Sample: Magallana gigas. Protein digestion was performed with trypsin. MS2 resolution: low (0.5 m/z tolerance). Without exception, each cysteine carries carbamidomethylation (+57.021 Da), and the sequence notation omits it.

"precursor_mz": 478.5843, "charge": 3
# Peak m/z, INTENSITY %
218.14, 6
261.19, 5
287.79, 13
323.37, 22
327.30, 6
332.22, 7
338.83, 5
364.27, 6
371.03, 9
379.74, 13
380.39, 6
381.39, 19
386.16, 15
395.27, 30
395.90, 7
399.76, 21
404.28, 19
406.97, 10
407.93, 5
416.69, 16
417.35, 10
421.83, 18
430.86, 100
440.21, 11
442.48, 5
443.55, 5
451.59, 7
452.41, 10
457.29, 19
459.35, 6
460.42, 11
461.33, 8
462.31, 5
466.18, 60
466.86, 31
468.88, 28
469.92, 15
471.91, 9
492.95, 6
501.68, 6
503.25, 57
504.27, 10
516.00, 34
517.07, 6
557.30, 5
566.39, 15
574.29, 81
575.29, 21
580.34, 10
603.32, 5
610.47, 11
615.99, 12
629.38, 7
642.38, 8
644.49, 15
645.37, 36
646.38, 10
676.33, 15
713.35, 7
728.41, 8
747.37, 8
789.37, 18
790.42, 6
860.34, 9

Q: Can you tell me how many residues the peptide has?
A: A total of 13 residues.

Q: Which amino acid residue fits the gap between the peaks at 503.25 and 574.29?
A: The step is 71.04; alanine (A) has residue mass 71.04 and matches it.

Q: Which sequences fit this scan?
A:
1. AFRDGELAAVEQK | confident, 99%

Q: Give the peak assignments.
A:
* 287.79 = y5^2+
* 323.37 = y6^2+
* 338.83 = b6^2+
* 379.74 = y7^2+
* 386.16 = y3-18 or b7-18^2+
* 395.27 = b7^2+
* 404.28 = y3
* 421.83 = b8-18^2+
* 430.86 = b8^2+
* 457.29 = b9-18^2+
* 466.18 = b9^2+
* 503.25 = y4
* 504.27 = y4 isotope
* 516.00 = b10^2+
* 557.30 = y5-17
* 574.29 = y5
* 575.29 = y5 isotope
* 580.34 = b11^2+
* 644.49 = b12^2+
* 645.37 = y6
* 646.38 = y6 isotope
* 676.33 = b6
* 789.37 = b7
* 790.42 = b7 isotope
* 860.34 = b8